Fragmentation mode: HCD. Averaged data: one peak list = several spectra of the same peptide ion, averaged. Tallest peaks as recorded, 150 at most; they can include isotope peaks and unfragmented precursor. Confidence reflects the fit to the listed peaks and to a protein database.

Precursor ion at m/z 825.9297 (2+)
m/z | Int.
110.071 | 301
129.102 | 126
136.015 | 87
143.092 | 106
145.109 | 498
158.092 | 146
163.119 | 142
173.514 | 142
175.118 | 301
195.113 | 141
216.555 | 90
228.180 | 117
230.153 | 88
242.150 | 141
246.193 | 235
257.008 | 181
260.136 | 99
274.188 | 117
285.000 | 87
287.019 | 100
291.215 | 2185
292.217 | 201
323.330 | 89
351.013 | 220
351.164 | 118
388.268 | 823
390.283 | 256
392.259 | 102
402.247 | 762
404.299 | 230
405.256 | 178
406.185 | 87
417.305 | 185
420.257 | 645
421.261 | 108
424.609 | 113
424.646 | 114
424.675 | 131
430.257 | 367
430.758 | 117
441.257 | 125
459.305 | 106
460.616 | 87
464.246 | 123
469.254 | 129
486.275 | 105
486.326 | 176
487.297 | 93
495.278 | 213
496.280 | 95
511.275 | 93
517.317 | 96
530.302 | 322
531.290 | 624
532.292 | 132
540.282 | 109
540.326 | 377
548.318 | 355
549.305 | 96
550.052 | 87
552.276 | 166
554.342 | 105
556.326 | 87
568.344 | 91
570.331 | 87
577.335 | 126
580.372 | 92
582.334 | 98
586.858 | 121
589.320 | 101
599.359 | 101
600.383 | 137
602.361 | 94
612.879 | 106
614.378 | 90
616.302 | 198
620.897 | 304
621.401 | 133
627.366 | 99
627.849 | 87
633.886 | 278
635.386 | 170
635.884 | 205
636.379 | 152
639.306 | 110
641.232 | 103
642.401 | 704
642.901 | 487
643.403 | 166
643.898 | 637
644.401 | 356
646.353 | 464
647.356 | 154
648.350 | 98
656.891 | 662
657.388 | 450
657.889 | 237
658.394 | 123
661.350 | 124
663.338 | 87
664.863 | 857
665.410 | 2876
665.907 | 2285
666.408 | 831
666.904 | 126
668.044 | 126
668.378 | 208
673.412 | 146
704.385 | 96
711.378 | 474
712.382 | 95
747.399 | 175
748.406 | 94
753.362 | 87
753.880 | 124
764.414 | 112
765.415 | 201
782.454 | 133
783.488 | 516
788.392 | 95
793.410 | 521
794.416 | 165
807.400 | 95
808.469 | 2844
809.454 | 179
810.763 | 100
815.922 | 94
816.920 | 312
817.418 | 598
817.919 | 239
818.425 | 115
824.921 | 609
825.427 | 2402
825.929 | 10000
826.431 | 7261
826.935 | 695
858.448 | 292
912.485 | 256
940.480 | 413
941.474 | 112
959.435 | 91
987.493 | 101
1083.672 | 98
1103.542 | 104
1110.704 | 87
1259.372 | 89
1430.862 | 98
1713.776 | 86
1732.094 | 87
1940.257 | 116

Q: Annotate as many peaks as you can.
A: 291.215 (y1 +K(itraq4)), 420.257 (y2 +E), 548.318 (y3 +Q), 711.378 (y4 +Y), 858.448 (y5 +F), 987.493 (y6 +E), 417.305 (b1 +(itraq4)-K(itraq4)), 577.335 (b2 +C(cam)), 793.410 (b4 +SE), 940.480 (b5 +F), 1103.542 (b6 +Y), 552.276 (b6(2+)), 616.302 (b7(2+) +Q), 274.188 (y1-NH3), 402.247 (y2-H2O), 530.302 (y3-H2O), 531.290 (y3-NH3), 646.353 (b3-H2O), 765.415 (a4), 912.485 (a5), 816.920 (precursor-H2O(2+)), 817.418 (precursor-NH3(2+)), 825.929 (precursor(2+)), 145.109 (whole tag), 292.217 (y1 iso1), 421.261 (y2 iso1), 532.292 (y3-NH3 iso1), 647.356 (b3-H2O iso1), 648.350 (b3-H2O iso2), 712.382 (y4 iso1), 794.416 (b4 iso1), 817.919 (precursor-NH3(2+) iso1), 818.425 (precursor-NH3(2+) iso2), 826.431 (precursor(2+) iso1), 826.935 (precursor(2+) iso2), 941.474 (b5 iso1)

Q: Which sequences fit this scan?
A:
  (itraq4)-K(itraq4)C(cam)SEFYQEK(itraq4) - firm